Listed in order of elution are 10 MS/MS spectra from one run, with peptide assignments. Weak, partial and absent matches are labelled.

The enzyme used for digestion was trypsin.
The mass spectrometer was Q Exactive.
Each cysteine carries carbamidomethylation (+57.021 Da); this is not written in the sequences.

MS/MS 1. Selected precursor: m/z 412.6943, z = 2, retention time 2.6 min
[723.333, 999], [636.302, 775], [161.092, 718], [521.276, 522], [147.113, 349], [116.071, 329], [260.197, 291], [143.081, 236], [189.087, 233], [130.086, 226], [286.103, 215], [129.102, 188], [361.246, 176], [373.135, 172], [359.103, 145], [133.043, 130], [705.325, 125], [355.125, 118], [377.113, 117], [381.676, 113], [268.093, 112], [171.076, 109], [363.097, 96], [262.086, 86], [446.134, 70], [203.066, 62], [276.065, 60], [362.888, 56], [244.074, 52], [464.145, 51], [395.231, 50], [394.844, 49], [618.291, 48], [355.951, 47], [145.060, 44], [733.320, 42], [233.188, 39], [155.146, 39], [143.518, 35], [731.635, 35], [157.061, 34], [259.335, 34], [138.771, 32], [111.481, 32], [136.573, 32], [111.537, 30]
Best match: TSDCTLK (prob. 99%)
Modifications: only the fixed ones
Molecular formula: C32H57N9O14S
Cleavages seen: 6 of 6
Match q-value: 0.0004
Measured neutral mass: 823.374 Da
Order not shown by the fragments: none
Fragment assignments:
129.102  y1-H2O+
130.086  y1-NH3+
133.043  C(cam) immonium
147.113  y1+
161.092  a2+
171.076  b2-H2O+
189.087  b2+
203.066  internal-SD
244.074  internal-CT-H2O
260.197  y2+
262.086  internal-CT
276.065  internal-DC
286.103  b3-H2O+
359.103  internal-DCT-H2O
361.246  y3+
363.097  internal-SDC
377.113  internal-DCT
446.134  b4-H2O+
464.145  b4+
521.276  y4+
618.291  y5-H2O+
636.302  y5+
705.325  y6-H2O+
723.333  y6+

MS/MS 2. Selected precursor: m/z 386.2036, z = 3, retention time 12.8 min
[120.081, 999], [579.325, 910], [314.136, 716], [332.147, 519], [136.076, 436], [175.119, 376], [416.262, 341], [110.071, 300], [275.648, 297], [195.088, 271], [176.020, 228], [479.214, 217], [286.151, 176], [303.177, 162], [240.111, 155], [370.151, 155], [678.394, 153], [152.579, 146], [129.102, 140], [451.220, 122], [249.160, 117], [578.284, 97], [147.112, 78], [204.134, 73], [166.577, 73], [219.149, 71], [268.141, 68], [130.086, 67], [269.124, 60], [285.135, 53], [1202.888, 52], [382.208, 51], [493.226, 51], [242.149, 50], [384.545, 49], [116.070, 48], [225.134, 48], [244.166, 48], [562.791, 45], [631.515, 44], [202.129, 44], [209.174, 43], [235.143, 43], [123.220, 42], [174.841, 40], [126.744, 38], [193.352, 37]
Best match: HGHFVYIQR (prob. 99%)
Modifications: none
Molecular formula: C54H77N17O12
Cleavages seen: 7 of 8
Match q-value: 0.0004
Measured neutral mass: 1155.589 Da
Order not shown by the fragments: H1-G2
Fragment assignments:
110.071  H immonium
120.081  F immonium
136.076  Y immonium
166.577  b3++
175.119  y1+
195.088  b2+
240.111  b4++
242.149  internal-IQ
285.135  internal-HF
286.151  y2-NH3+
303.177  y2+
314.136  b3-H2O+
332.147  b3+
416.262  y3+
451.220  a4+
479.214  b4+
578.284  b5+
579.325  y4+
678.394  y5+

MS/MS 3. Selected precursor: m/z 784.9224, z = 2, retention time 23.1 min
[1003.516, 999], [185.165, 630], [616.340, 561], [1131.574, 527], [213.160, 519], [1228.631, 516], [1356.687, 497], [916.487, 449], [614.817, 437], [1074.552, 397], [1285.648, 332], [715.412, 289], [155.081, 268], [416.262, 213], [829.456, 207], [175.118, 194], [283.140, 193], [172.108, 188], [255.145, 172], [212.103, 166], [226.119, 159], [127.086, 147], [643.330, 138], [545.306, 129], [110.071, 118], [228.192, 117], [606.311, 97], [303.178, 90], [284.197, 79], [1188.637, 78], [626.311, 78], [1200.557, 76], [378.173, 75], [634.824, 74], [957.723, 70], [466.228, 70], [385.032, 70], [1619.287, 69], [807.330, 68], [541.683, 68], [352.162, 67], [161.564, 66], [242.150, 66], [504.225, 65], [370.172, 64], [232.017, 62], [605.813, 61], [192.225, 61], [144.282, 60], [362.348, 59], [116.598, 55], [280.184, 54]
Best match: VLAGPGASSNVAELQR (prob. 99%)
Modifications: none
Molecular formula: C66H113N21O23
Cleavages seen: 14 of 15
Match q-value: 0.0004
Measured neutral mass: 1567.830 Da
Order not shown by the fragments: V1-L2
Fragment assignments:
127.086  internal-GP-CO
155.081  internal-GP
175.118  y1+
185.165  a2+
212.103  internal-GPG
213.160  b2+
226.119  internal-AGP
242.150  internal-LQ
283.140  internal-AGPG
284.197  b3+
303.178  y2+
416.262  y3+
545.306  y4+
605.813  y12-H2O++
606.311  y12-NH3++
614.817  y12++
616.340  y5+
643.330  y13++
715.412  y6+
829.456  y7+
916.487  y8+
1003.516  y9+
1074.552  y10+
1131.574  y11+
1228.631  y12+
1285.648  y13+
1356.687  y14+

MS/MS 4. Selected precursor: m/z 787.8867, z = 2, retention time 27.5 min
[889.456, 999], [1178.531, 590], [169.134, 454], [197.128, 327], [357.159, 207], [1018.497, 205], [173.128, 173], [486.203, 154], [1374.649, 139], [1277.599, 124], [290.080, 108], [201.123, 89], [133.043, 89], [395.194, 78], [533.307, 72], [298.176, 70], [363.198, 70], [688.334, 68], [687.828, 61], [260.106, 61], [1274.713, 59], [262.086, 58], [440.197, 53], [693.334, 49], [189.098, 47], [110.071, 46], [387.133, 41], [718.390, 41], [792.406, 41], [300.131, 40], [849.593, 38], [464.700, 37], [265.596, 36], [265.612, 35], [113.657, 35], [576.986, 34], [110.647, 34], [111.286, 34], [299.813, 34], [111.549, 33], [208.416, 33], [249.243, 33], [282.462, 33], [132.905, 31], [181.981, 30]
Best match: SLPVCEPVCGISTR (prob. 99%)
Modifications: only the fixed ones
Molecular formula: C65H111N19O22S2
Cleavages seen: 9 of 13
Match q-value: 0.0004
Measured neutral mass: 1573.759 Da
Order not shown by the fragments: S1-L2, G10-I11, S12-R14
Fragment assignments:
133.043  C(cam) immonium
169.134  internal-PV-CO
173.128  a2+
197.128  internal-PV
201.123  b2+
260.106  internal-VC
262.086  internal-CE-CO
290.080  internal-CE
298.176  b3+
357.159  internal-PVC
363.198  y3+
387.133  internal-CEP
486.203  internal-PVCE
533.307  y5+
687.828  y12++
688.334  y12++ isotope
693.334  y6+
792.406  y7+
889.456  y8+
1018.497  y9+
1178.531  y10+
1277.599  y11+
1374.649  y12+

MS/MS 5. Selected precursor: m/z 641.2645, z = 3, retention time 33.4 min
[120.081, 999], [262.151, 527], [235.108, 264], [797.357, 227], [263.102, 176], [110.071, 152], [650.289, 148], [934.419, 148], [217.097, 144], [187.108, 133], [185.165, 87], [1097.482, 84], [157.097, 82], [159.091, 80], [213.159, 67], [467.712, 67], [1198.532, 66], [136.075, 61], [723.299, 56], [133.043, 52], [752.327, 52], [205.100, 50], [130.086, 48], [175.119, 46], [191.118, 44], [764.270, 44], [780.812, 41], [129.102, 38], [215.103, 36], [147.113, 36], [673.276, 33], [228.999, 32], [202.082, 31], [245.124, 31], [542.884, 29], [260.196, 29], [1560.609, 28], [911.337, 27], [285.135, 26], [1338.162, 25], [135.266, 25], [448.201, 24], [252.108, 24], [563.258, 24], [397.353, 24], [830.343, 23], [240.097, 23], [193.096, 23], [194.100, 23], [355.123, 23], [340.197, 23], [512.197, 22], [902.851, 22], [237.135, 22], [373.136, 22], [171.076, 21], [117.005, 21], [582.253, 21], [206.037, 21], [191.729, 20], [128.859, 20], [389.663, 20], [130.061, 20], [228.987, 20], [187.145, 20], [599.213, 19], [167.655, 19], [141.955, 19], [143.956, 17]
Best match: FDVDSCTYHFSWDSR (prob. 99%)
Modifications: only the fixed ones
Molecular formula: C85H112N22O28S
Cleavages seen: 11 of 14
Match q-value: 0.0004
Measured neutral mass: 1920.772 Da
Order not shown by the fragments: F1-D2, S5-C6, W12-D13
Fragment assignments:
110.071  H immonium
120.081  F immonium
133.043  C(cam) immonium
136.075  Y immonium
159.091  W immonium
175.119  y1+
187.108  internal-DV-CO
215.103  internal-DV
235.108  a2+
245.124  y2-NH3+
262.151  y2+
263.102  b2+
285.135  internal-HF
448.201  internal-YHF
467.712  y7++
563.258  y4+
650.289  y5+
723.299  y11++
780.812  y12++
797.357  y6+
830.343  y13++
934.419  y7+
1097.482  y8+
1198.532  y9+
1560.609  y12+

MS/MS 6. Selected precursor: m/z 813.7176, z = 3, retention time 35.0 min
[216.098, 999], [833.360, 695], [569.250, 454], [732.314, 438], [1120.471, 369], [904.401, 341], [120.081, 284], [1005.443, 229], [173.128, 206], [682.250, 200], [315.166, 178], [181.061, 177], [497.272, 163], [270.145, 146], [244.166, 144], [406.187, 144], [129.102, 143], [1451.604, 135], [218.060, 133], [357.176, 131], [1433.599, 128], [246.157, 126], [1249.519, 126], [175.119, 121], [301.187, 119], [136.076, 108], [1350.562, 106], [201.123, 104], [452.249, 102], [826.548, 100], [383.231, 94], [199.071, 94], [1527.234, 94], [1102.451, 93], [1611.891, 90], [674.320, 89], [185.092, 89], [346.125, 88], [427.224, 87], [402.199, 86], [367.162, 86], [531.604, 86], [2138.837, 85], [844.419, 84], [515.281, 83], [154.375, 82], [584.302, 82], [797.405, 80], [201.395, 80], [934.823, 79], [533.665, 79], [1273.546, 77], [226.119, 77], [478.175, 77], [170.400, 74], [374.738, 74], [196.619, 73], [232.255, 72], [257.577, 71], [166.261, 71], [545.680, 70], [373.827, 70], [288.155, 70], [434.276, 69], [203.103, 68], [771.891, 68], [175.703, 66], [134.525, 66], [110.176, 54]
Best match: SQVSLSLSSVTTEDTATYYCAR (prob. 99%)
Modifications: only the fixed ones
Molecular formula: C102H163N27O40S
Cleavages seen: 16 of 21
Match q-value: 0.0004
Measured neutral mass: 2438.131 Da
Order not shown by the fragments: S1-Q2, S6-V10
Fragment assignments:
136.076  Y immonium
173.128  internal-SL-CO
175.119  y1+
185.092  internal-TT-H2O
199.071  b2-NH3+
201.123  internal-SL
203.103  internal-TT
216.098  b2+
246.157  y2+
270.145  internal-SLS-H2O
288.155  internal-SLS
315.166  b3+
346.125  internal-TED
402.199  b4+
406.187  y3+
497.272  b5-H2O+
515.281  b5+
569.250  y4+
584.302  b6-H2O+
732.314  y5+
833.360  y6+
904.401  y7+
1005.443  y8+
1120.471  y9+
1249.519  y10+
1350.562  y11+
1433.599  y12-H2O+
1451.604  y12+

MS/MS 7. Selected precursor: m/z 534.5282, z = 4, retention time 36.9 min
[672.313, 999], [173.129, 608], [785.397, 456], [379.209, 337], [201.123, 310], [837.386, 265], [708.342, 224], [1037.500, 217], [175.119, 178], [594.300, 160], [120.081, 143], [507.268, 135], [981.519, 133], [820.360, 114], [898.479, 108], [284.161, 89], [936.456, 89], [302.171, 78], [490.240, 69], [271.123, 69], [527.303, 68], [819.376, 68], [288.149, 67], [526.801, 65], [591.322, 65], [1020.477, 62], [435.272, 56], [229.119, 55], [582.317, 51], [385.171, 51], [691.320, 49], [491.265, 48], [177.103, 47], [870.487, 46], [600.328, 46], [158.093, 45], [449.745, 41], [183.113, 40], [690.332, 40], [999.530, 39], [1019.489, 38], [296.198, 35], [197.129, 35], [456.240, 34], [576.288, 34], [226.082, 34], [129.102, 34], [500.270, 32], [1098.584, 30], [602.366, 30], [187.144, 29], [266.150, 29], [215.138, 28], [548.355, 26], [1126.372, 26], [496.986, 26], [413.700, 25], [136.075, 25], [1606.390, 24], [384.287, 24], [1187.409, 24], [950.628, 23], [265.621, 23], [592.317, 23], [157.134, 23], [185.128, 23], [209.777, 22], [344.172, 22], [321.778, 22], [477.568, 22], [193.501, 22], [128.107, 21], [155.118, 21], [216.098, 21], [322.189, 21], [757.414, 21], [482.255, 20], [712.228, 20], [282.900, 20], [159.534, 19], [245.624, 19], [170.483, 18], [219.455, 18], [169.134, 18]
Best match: MRPATDILTVTVENSQGFR (prob. 99%)
Modifications: none
Molecular formula: C91H151N27O30S
Cleavages seen: 15 of 18
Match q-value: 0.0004
Measured neutral mass: 2134.084 Da
Order not shown by the fragments: M1-R2, P3-A4, T5-D6
Fragment assignments:
120.081  F immonium
158.093  y1-NH3+
173.129  internal-TV-CO
175.119  y1+
183.113  internal-TV-H2O
187.144  internal-LT-CO
197.129  internal-LT-H2O
201.123  internal-TV
215.138  internal-LT
216.098  internal-SQ
229.119  internal-DI
245.624  y4-NH3++
271.123  b2-NH3+
284.161  internal-TVT-H2O
288.149  b2+
302.171  internal-TVT
322.189  y2+
379.209  y3+
385.171  internal-PATD
449.745  b8++
456.240  b4+
490.240  y4-NH3+
491.265  b9-H2O++
500.270  b9++
507.268  y4+
576.288  y5-H2O+
591.322  b11-H2O++
594.300  y5+
600.328  b11++
672.313  b6+
690.332  y6-H2O+
691.320  y6-NH3+
708.342  y6+
785.397  b7+
819.376  y7-H2O+
820.360  y7-NH3+
837.386  y7+
870.487  a8+
898.479  b8+
936.456  y8+
981.519  b9-H2O+
999.530  b9+
1019.489  y9-H2O+
1020.477  y9-NH3+
1037.500  y9+

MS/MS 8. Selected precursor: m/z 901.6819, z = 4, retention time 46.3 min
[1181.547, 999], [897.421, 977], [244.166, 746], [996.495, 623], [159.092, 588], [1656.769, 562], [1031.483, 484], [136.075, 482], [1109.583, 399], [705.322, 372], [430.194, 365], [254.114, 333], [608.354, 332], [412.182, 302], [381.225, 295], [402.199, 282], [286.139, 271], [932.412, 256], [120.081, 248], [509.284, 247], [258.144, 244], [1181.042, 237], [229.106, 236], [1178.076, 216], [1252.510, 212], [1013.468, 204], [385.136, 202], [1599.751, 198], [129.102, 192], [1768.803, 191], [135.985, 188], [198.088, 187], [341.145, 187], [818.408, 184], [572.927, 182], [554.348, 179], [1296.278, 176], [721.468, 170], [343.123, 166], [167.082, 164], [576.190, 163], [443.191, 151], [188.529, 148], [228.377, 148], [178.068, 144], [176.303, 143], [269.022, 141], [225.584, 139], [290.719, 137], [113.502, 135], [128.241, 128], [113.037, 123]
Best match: DGLWSASSQVVLPSSSAFQGPDDYLVCEVQHPK (prob. 90%)
Modifications: only the fixed ones
Molecular formula: C159H239N41O53S
Cleavages seen: 13 of 32
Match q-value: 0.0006
Measured neutral mass: 3602.698 Da
Order not shown by the fragments: D1-L3, W4-Q9, V11-L12, P13-Q19, P21-Y24, C27-E28, P32-K33
Fragment assignments:
120.081  F immonium
129.102  y1-H2O+
136.075  Y immonium
159.092  W immonium
244.166  y2+
258.144  a3+
286.139  b3+
381.225  y3+
385.136  internal-GPDD
402.199  internal-SSQV
430.194  internal-PSSSA
509.284  y4+
608.354  y5+
897.421  y7+
932.412  b9+
996.495  y8+
1013.468  b10-H2O+
1031.483  b10+
1109.583  y9+
1181.042  y21++
1599.751  y13+
1656.769  y14+

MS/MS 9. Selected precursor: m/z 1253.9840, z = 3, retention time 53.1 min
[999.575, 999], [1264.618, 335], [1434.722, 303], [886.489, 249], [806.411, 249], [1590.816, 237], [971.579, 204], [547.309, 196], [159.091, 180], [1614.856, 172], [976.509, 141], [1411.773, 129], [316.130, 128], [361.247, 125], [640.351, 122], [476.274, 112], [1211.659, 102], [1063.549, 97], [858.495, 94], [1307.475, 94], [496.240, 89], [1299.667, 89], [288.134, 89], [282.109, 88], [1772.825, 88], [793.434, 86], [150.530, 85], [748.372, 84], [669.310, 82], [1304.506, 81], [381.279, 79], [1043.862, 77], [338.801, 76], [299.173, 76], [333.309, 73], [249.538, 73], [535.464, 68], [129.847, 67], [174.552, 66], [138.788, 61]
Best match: RNQLQFVLPDSLTTWEIQGVGISNSGICVADTLK (prob. 90%)
Modifications: only the fixed ones
Molecular formula: C165H267N45O53S
Cleavages seen: 14 of 33
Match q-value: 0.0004
Measured neutral mass: 3758.930 Da
Order not shown by the fragments: R1-Q5, F6-V7, P9-D10, S11-L12, T13-Q18, G19-V20, G21-I22, S23-N24, G26-I27, C28-V29, T32-K34
Fragment assignments:
159.091  W immonium
288.134  internal-TW
299.173  internal-IQG
316.130  internal-WE
361.247  y3+
476.274  y4+
547.309  y5+
640.351  b5+
806.411  y7+
858.495  a7+
886.489  b7+
971.579  a8+
976.509  y9+
999.575  b8+
1063.549  y10+
1211.659  b10+
1264.618  y12+
1411.773  b12+
1434.722  y14+
1590.816  y16+

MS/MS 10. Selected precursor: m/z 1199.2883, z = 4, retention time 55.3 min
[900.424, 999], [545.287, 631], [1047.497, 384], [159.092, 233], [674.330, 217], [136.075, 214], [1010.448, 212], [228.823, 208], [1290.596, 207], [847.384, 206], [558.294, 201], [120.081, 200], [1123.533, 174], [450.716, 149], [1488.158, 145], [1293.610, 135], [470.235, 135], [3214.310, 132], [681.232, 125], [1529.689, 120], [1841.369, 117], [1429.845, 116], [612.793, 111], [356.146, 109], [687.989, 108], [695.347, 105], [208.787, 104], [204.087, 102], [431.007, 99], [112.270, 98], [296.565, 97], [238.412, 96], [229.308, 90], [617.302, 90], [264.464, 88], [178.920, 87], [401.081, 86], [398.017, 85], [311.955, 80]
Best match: VNQQFLYNCDQYFVPPSLYSSDYLTCTAEGWFPEEPCLR (prob. 60%); alternatively anything else (prob. 40%)
Measured neutral mass: 4793.124 Da
Fragment assignments:
120.081  F immonium
136.075  Y immonium
159.092  W immonium
356.146  internal-PEE
450.716  y7++
470.235  b4+
545.287  y4+
558.294  internal-PPSLY
617.302  b5+
674.330  y5+
900.424  y7+
1047.497  y8+
1290.596  y10+
1488.158  y25++